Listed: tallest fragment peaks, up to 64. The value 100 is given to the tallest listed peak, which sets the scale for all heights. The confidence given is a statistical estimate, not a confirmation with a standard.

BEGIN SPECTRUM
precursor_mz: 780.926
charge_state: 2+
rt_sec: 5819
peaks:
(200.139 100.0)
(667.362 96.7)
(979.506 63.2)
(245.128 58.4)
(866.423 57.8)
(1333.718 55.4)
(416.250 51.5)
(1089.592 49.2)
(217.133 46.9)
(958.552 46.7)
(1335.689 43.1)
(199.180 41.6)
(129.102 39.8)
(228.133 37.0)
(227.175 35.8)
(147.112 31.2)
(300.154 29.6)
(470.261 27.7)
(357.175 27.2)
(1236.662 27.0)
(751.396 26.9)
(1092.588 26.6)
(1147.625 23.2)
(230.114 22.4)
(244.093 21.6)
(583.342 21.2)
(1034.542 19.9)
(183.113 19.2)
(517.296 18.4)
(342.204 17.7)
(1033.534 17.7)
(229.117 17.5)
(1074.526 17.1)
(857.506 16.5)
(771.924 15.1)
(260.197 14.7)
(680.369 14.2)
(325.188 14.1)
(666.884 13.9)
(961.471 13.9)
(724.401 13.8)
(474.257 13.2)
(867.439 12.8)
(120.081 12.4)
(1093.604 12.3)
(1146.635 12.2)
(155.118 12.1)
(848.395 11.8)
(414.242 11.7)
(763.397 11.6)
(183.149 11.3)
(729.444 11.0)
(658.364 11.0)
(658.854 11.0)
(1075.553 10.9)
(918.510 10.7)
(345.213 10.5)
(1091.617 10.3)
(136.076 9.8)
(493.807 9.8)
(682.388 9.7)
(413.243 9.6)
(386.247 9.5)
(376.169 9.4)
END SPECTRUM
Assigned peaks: 147.112 (y1); 260.197 (y2); 729.444 (y6); 857.506 (y7); 958.552 (y8); 1089.592 (y9); 1236.662 (y10); 1333.718 (y11); 667.362 (y11++); 228.133 (b2); 325.188 (b3); 129.102 (y1-H2O); 658.364 (y11-H2O++); 658.854 (y11-NH3++); 200.139 (a2); 771.924 (precursor-H2O++); 357.175 (DQL internal); 376.169 (PFM internal); 470.261 (DQLL internal); 120.081 (imm. F)
Best hit: NLPFMTQDQLLIK, 0.99
Modified residues: none
Formula: C71H117N17O20S
Explained intensity: 41%
Bonds covered: 8 of 12
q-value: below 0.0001
Order taken from the database: N1-L2, D8-L11

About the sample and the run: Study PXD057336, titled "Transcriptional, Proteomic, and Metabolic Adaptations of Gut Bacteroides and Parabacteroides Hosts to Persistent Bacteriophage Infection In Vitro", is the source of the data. The protein sample was treated with trypsin for digestion. The instrument in this experiment was Orbitrap Exploris 480; ions were fragmented by HCD.